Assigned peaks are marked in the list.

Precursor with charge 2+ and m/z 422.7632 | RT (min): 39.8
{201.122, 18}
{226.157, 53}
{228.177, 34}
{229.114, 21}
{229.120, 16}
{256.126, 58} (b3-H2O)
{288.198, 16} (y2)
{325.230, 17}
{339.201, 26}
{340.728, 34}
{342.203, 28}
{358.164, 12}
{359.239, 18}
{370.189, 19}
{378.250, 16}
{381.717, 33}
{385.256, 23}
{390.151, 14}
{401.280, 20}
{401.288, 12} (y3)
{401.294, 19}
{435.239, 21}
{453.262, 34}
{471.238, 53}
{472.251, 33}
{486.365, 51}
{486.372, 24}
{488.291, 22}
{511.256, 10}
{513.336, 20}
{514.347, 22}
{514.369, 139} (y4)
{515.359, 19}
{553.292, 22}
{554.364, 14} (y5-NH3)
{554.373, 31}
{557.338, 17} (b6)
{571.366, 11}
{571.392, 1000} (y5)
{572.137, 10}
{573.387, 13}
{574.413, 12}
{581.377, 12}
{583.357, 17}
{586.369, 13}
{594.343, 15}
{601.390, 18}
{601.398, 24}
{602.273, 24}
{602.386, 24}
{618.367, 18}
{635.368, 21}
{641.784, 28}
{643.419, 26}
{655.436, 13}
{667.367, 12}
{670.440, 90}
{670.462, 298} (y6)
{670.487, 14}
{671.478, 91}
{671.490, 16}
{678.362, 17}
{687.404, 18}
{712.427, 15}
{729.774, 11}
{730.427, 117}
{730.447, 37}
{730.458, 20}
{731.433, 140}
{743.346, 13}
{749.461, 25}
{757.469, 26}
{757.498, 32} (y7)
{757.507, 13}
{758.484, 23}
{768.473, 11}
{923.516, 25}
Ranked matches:
* SSVGLLLR (confident, 99%)
PTMs: none
Molecular formula: C37H69N11O11
Calculated monoisotopic mass: 843.5178 Da
Matched intensity: 47%
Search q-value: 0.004
Protein match: Roadblock/LAMTOR2 domain-containing protein (NEF87_005052, A0ABY6HZ22)
Position in protein: 98-105
Neutral mass: 843.512 Da
Residues whose order the peaks leave open: L7-R8

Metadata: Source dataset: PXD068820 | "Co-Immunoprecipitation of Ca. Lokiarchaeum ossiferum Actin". The material is from Candidatus Lokiarchaeum ossiferum. Experimental condition: material: formaldehyde-crosslinked cell lysate; treatment: anti-Lokiactin antibody pull-down; extract: immunoprecipitation, on-bead digest. For digestion, trypsin was used. These spectra were measured on timsTOF HT.